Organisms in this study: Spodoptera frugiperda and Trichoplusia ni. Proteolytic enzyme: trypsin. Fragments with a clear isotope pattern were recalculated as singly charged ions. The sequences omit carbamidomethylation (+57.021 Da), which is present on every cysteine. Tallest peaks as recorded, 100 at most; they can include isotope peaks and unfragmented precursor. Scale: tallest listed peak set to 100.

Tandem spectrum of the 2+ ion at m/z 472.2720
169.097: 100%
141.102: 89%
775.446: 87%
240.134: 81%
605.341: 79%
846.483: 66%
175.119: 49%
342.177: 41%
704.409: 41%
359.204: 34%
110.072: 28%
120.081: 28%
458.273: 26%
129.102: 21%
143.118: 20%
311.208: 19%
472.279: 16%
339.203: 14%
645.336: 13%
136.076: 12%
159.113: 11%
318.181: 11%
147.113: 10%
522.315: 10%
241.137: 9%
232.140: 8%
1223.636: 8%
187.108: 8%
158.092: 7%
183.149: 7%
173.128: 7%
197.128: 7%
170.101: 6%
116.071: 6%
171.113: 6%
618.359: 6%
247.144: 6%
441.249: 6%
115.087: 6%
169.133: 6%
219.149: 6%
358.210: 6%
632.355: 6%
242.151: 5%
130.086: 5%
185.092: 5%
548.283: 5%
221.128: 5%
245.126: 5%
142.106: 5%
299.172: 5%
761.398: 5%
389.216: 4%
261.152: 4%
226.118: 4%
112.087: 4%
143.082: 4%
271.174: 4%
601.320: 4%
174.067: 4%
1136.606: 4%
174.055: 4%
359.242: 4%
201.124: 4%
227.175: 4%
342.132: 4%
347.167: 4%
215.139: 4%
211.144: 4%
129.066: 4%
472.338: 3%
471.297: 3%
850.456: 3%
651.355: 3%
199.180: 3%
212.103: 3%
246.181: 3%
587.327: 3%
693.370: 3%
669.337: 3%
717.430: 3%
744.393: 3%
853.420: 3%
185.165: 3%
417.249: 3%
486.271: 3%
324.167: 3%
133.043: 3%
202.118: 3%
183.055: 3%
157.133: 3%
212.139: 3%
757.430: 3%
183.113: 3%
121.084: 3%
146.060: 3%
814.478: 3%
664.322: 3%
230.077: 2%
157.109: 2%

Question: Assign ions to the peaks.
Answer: 175.119 y1 +R | 359.204 y3 +PS | 458.273 y4 +V | 605.341 y5 +F | 704.409 y6 +V | 775.446 y7 +A | 846.483 y8 +A | 169.097 b2 +PA | 240.134 b3 +A | 339.203 b4 +V | 486.271 b5 +F | 157.109 y1-H2O | 158.092 y1-NH3 | 245.126 y2-NH3 | 342.177 y3-NH3 | 441.249 y4-NH3 | 221.128 y4-NH3++ | 587.327 y5-H2O | 757.430 y7-H2O | 141.102 a2 | 212.139 a3 | 311.208 a4 | 115.087 int AA-CO | 143.082 int AA | 143.118 int AV-CO | 169.133 int VP-CO | 171.113 int AV | 185.092 int PS | 197.128 int VP | 219.149 int VF-CO | 242.151 int AAV | 247.144 int VF | 318.181 int AVF | 389.216 int AAVF | 417.249 int AVFV | 112.087 R-NH3 immonium | 120.081 F immonium | 121.084 F immonium M+1 | 142.106 a2 M+1 | 170.101 b2 M+1 | 241.137 b3 M+1

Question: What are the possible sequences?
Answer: {"PAAVFVPSR": 0.99}

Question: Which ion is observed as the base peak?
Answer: The peak at m/z 169.097 is b2: the first 2 residues (PA), charge 1+.